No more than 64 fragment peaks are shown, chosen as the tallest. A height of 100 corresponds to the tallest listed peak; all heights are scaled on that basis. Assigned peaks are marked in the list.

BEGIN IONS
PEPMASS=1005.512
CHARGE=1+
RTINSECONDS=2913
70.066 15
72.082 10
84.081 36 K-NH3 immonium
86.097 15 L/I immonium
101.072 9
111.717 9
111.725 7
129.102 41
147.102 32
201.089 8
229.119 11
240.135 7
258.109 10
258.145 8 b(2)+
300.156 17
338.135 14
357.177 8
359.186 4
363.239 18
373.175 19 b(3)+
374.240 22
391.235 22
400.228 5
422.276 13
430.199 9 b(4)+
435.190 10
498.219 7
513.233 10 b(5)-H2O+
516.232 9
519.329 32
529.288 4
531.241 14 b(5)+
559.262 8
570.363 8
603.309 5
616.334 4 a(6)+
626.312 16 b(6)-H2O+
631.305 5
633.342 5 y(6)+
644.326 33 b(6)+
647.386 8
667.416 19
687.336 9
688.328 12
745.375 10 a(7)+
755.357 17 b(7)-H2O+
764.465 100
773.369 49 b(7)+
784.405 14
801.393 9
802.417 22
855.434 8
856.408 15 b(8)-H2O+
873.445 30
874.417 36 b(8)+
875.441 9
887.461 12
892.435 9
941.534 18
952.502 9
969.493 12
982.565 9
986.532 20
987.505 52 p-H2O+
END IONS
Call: KEDGTLETL (high)
Mods: none
Intensity explained: 33%
Backbone bonds with an ion: 7 of 8
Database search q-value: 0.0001
Protein's organism: Homo sapiens
Residues the ladder does not order: K1-E2

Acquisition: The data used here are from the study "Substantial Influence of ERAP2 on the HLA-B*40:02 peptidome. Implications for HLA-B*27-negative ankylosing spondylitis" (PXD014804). The sample was taken from Homo sapiens. Experimental condition: strain: HMy2.C1R transfected with HLA-B*40:02; material: B lymphoblastoid cells; extract: HLA class I-bound peptides (W6/32 immunoaffinity, acid elution). Digestion enzyme: none used. Precursors were fragmented using HCD; instrument: Q Exactive.